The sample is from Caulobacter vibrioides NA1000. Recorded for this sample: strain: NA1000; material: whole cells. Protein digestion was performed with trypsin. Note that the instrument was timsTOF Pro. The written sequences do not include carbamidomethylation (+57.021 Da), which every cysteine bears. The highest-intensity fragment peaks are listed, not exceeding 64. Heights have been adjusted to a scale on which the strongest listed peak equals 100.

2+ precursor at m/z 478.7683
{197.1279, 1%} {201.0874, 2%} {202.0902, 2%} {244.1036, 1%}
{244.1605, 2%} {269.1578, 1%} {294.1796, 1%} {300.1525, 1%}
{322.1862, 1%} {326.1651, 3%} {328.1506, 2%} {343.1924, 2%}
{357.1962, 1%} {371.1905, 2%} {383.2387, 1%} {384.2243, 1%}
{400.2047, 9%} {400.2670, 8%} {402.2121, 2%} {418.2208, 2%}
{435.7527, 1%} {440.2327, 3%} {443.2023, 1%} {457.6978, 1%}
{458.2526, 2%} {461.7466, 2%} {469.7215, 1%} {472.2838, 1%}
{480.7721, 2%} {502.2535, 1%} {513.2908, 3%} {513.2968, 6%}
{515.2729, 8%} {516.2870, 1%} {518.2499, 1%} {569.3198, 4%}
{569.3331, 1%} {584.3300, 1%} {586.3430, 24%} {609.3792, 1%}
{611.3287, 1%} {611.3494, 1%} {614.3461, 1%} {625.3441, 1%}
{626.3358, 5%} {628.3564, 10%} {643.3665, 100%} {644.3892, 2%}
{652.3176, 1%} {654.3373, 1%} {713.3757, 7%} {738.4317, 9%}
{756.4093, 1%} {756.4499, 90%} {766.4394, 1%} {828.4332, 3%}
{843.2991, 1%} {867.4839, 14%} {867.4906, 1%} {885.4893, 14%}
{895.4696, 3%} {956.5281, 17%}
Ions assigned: 400.2670: y3 +RPK, 586.3430: y4 +W, 643.3665: y5 +G, 322.1862: y5²⁺, 756.4499: y6 +L, 885.4893: y7 +E, 201.0874: b2 +AE, 371.1905: b4 +LG, 713.3757: b6 +WR, 357.1962: b6²⁺, 383.2387: y3-NH3, 569.3198: y4-NH3, 626.3358: y5-NH3, 867.4839: y7-H2O, 956.5281: precursor, 300.1525: internal ELG, 513.2908: internal LGWR
First choice: AELGWRPK - confident, 99%
Monoisotopic mass: 955.5240 Da
Error: -2.0 ppm
Share of listed intensity explained: 74%
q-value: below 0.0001
From protein: Nucleoside-diphosphate-sugar epimerase (CCNA_01108, A0A0H3C7B7)
Position in protein: 263-270
Neutral mass: 955.522 Da
Residues the ladder does not order: P7-K8